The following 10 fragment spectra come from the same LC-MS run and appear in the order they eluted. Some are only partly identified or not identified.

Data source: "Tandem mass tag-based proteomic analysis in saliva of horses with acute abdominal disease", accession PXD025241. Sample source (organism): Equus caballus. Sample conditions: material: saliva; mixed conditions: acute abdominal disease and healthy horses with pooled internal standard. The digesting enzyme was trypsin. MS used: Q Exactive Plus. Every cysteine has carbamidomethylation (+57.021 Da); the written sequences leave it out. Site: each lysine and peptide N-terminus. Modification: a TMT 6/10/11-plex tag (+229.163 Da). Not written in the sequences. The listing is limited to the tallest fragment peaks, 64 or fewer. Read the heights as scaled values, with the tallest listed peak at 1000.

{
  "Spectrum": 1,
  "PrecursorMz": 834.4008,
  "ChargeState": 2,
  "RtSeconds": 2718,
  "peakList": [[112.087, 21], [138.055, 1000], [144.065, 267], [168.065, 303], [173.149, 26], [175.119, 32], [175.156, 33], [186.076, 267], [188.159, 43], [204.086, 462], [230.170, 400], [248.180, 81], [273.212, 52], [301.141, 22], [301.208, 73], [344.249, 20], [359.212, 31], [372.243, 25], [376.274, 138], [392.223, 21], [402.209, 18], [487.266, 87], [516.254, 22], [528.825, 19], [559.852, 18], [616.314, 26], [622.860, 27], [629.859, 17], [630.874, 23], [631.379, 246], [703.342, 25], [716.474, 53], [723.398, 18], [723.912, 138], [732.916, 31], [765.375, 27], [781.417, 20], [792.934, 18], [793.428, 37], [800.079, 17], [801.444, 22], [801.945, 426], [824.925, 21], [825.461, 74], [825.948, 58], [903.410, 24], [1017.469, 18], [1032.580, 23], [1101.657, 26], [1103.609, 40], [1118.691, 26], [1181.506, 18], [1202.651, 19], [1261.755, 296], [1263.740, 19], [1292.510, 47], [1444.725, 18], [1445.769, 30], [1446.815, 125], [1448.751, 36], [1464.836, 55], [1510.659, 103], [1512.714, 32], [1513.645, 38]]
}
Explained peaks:
y1 +K 376.274
y4 +NCD 765.375
b1 +A 301.208
b2 +A 372.243
b3 +D 487.266
b4 +E 616.314
b5 +S 703.342
b7 +AE 903.410
b8 +N 1017.469
b10 +CD 1292.510
a1 273.212
a2 344.249
whole tag 230.170
Best hit: AADESAENCDK
Confidence: 85%
Modified residues: only the fixed ones
Share of listed intensity explained: 17%
Species: Equus caballus

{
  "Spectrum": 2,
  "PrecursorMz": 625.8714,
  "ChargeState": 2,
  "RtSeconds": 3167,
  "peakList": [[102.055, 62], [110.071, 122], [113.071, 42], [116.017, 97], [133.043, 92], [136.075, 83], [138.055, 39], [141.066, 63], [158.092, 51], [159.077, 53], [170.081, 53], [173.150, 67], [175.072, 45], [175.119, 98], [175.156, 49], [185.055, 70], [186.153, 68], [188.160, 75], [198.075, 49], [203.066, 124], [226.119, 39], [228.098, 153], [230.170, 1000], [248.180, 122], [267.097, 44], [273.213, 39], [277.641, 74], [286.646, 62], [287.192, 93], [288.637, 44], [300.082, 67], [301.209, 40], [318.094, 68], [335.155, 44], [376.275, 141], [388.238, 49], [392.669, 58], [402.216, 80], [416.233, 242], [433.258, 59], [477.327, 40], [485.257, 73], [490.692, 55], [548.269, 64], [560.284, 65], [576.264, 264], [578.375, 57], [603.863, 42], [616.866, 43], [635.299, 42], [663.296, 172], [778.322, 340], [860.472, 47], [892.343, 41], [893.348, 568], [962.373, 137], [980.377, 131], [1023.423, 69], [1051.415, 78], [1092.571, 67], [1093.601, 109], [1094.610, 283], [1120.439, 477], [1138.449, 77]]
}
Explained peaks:
y1 +K 376.275
y2 +T 477.327
y3 +T 578.375
b1 +G 287.192
b2 +D 402.216
b4 +GT 560.284
y5-NH3²⁺ 388.238
precursor-H2O²⁺ 616.866
whole tag 230.170
Best hit: GDGTITTK
Confidence: 85%
Modified residues: only the fixed ones
Share of listed intensity explained: 22%

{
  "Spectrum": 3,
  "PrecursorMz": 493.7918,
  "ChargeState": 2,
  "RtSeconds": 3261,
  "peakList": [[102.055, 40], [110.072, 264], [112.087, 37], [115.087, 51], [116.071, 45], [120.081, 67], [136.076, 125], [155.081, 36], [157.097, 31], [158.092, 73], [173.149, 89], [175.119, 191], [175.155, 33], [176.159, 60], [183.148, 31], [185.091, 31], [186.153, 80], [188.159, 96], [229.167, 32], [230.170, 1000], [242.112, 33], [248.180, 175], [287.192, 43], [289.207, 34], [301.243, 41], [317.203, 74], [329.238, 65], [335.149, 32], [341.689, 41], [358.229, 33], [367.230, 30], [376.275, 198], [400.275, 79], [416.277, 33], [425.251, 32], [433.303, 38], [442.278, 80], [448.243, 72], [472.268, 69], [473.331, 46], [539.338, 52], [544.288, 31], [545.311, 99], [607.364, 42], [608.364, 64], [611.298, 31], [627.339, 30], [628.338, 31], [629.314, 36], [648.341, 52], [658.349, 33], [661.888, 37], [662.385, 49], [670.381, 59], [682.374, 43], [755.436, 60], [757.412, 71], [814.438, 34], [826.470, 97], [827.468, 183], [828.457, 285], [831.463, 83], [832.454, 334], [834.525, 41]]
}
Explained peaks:
y1 +R 175.119
y4 +PLG 442.278
y6 +SE 658.349
b1 +V 329.238
b3 +SE 545.311
y1-NH3 158.092
y4-NH3 425.251
a1 301.243
Imm-E 102.055
Imm-R-NH3 112.087
whole tag 230.170
Best hit: VSEPLGR
Confidence: 75%

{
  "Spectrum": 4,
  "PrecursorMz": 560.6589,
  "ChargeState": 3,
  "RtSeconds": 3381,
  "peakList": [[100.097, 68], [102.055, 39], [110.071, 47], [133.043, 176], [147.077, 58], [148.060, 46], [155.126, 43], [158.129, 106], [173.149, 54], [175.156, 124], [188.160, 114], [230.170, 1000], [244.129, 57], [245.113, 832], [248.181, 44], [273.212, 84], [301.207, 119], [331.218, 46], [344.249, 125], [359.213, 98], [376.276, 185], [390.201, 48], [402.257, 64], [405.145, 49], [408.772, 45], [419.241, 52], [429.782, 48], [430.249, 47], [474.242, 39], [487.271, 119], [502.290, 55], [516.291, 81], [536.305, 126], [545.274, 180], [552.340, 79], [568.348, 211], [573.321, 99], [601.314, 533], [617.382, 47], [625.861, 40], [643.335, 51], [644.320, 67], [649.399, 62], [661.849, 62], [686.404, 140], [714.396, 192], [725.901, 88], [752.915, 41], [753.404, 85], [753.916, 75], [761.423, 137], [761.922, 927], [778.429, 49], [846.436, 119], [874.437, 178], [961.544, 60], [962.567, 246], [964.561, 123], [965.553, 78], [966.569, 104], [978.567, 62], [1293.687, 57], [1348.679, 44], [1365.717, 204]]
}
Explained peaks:
y1 +K 376.276
y2 +C 536.305
y4 +EI 778.429
y5²⁺ +K 568.348
y6²⁺ +D 625.861
b1 +A 301.207
b2 +E 430.249
b3 +D 545.274
b5²⁺ +KE 516.291
a1 273.212
a2 402.257
Imm-E 102.055
Imm-C(cam) 133.043
whole tag 230.170
Best hit: AEDKEICK
Confidence: 90%
Modified residues: only the fixed ones
Share of listed intensity explained: 28%
Species: Equus caballus

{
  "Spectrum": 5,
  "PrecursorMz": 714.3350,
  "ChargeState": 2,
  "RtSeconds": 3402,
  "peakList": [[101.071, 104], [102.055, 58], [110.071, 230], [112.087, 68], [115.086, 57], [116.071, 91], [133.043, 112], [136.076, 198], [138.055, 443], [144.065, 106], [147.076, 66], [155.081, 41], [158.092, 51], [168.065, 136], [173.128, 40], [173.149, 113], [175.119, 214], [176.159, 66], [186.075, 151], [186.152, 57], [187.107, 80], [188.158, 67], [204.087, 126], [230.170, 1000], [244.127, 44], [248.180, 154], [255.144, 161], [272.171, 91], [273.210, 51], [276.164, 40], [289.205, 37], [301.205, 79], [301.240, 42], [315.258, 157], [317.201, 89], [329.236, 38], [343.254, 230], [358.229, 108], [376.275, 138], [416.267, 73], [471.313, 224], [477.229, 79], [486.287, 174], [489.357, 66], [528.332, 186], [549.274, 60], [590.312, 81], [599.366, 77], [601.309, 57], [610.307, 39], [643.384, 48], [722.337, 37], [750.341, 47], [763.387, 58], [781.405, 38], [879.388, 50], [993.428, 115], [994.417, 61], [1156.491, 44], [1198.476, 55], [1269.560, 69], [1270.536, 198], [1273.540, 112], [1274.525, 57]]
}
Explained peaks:
y1 +R 175.119
y2 +P 272.171
y4 +NY 549.274
b1 +S 317.201
b2 +C 477.229
b3 +L 590.312
b4 +C 750.341
b5 +E 879.388
b6 +N 993.428
b7 +Y 1156.491
y1-NH3 158.092
y2-NH3 255.144
a1 289.205
Imm-E 102.055
Imm-R-NH3 112.087
Imm-C(cam) 133.043
Imm-Y 136.076
whole tag 230.170
Best hit: SCLCENYPR
Confidence: 99%
Modified residues: only the fixed ones
Share of listed intensity explained: 35%
Species: Equus caballus

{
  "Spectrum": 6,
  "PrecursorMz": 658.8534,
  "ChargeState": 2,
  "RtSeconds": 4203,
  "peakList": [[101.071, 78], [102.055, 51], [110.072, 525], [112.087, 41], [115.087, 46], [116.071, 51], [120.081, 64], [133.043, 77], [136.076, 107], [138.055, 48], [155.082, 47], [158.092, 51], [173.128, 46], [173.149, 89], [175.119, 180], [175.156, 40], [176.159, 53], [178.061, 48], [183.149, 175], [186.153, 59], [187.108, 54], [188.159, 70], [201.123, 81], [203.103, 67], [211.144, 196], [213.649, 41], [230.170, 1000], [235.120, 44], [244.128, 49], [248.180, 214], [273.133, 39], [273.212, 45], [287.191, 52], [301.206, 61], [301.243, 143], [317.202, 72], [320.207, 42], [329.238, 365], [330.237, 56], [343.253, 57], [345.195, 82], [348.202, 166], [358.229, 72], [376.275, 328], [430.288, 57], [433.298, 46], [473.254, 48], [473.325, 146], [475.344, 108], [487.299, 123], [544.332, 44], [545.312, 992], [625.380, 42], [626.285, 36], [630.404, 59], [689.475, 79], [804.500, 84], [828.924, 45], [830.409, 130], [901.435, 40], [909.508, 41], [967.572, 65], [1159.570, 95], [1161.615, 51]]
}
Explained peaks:
y1 +R 175.119
y4 +ALQ 487.299
b2 +NE 473.254
b5 +LED 830.409
b6 +A 901.435
y1-NH3 158.092
Imm-Q 101.071
Imm-E 102.055
Imm-R-NH3 112.087
whole tag 230.170
Best hit: NELEDALQR
Confidence: 60%

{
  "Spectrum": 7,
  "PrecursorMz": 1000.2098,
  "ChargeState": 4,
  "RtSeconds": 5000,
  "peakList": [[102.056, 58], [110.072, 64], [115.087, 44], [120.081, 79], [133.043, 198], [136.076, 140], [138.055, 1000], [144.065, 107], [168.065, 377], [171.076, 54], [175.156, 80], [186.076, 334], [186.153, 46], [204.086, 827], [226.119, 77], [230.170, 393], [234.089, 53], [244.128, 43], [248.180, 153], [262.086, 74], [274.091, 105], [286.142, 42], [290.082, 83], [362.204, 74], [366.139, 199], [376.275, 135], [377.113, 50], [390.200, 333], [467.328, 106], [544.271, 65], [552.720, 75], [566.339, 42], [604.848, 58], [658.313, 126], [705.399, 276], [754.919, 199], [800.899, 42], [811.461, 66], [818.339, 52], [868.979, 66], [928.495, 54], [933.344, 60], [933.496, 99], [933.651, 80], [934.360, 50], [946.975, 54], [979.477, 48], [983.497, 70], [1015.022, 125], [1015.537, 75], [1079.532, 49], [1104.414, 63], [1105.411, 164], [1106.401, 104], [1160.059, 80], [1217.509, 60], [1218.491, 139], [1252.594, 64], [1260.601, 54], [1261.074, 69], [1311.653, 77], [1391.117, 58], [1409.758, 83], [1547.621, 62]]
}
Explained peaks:
y1 +K 376.275
y4 +SLK 933.651
y4²⁺ 467.328
y6²⁺ +CD 604.848
y8 +SN 1409.758
y8²⁺ 705.399
y9²⁺ +V 754.919
y10²⁺ +L 811.461
y11²⁺ +D 868.979
y12²⁺ +E 933.496
y13²⁺ +Y 1015.022
y14²⁺ +E 1079.532
b1 +C 390.200
b3 +PG 544.271
b4 +N 658.313
b5 +C 818.339
b8 +DNG 1104.414
b9 +L 1217.509
a1 362.204
Imm-C(cam) 133.043
Imm-Y 136.076
whole tag 230.170
b8+i 1105.411
Best hit: CPGNCDNGLCTNSCEYEDLVSNCDSLKK as its M+1 isotope
Confidence: 85%
Alternatives: CPGNCDN[+0.9840]GLCTNSCEYEDLVSNCDSLKK - 10%
Either deamidation, or the instrument picked a heavier isotope.
Modified residues: only the fixed ones
Share of listed intensity explained: 37%
Species: Equus caballus

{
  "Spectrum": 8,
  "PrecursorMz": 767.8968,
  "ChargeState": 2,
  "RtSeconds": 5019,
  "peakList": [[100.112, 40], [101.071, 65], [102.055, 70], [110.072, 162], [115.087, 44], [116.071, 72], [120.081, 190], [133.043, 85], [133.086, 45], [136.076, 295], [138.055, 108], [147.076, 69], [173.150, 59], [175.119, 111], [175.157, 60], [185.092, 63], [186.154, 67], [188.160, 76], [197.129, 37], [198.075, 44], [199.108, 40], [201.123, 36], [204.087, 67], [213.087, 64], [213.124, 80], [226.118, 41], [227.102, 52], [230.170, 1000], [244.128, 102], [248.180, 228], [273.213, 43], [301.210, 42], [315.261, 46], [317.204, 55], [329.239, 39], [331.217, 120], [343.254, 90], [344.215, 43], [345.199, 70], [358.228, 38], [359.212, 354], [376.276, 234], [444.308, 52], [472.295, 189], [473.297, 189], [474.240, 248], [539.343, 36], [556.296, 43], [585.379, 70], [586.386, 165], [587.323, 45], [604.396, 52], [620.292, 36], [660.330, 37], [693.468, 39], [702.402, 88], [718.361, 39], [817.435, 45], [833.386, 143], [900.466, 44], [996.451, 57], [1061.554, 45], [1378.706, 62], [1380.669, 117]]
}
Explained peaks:
y1 +K 376.276
y2 +Y 539.343
y3 +Y 702.402
y4 +D 817.435
y6 +IM 1061.554
b1 +E 359.212
b2 +D 474.240
b3 +I 587.323
b4 +M 718.361
b5 +D 833.386
b6 +Y 996.451
a1 331.217
Imm-E 102.055
Imm-Y 136.076
whole tag 230.170
Best hit: EDIMDYYK
Confidence: 99%
Modified residues: only the fixed ones
Share of listed intensity explained: 43%
Species: Equus caballus

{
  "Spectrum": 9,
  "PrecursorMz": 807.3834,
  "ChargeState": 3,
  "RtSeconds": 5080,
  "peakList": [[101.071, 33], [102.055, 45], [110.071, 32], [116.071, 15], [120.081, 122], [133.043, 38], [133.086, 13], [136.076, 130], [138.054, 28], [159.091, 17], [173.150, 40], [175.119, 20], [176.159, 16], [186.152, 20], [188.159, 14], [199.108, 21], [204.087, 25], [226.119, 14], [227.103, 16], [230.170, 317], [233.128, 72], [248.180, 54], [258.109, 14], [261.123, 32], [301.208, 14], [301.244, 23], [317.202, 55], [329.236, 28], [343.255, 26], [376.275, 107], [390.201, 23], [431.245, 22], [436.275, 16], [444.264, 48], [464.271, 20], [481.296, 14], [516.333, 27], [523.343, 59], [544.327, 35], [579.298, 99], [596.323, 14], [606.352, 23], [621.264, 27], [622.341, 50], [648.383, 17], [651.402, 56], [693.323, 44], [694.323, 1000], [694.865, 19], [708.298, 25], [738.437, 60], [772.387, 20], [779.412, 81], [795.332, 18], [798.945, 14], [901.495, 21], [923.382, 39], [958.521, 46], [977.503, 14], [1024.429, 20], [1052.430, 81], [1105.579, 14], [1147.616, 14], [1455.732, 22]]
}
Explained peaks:
y1 +K 376.275
y2 +F 523.343
y4 +GA 651.402
y5 +S 738.437
y6 +Y 901.495
y7 +G 958.521
y8 +F 1105.579
b1 +C 390.201
b3 +AC 621.264
b4 +S 708.298
b5 +S 795.332
b6 +Q 923.382
b7 +E 1052.430
a7 1024.429
Imm-Q 101.071
Imm-E 102.055
Imm-F 120.081
Imm-C(cam) 133.043
Imm-Y 136.076
whole tag 230.170
Best hit: CACSSQEPYFGYSGAFK as its M+3 isotope
Confidence: 99%
Modified residues: only the fixed ones
Share of listed intensity explained: 36%

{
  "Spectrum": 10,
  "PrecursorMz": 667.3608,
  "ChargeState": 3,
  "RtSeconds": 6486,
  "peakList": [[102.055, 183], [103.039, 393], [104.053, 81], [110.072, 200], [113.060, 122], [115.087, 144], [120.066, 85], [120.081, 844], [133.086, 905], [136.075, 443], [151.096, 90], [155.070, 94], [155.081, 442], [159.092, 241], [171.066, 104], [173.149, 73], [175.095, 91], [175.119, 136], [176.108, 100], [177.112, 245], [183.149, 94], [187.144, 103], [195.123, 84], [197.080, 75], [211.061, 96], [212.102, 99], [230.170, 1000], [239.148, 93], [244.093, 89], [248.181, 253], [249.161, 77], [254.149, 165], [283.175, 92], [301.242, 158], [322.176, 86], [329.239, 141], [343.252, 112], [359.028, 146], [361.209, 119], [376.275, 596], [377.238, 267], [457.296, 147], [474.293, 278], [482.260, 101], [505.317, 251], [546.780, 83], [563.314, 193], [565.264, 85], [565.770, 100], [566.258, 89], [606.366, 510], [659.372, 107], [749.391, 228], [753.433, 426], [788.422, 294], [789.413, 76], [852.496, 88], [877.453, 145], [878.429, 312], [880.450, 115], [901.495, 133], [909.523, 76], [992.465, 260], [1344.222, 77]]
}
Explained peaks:
y1 +K 376.275
y2 +E 505.317
y3 +T 606.366
y4 +F 753.433
y5 +V 852.496
y6 +G 909.523
b1 +F 377.238
b2 +W 563.314
b3 +W 749.391
b4 +E 878.429
b5 +N 992.465
int PGV 254.149
Imm-E 102.055
Imm-F 120.081
Imm-W 159.092
whole tag 230.170
Best hit: FWWENPGVFTEK as its M+2 isotope
Confidence: 99%
Modified residues: only the fixed ones
Share of listed intensity explained: 43%
Species: Equus caballus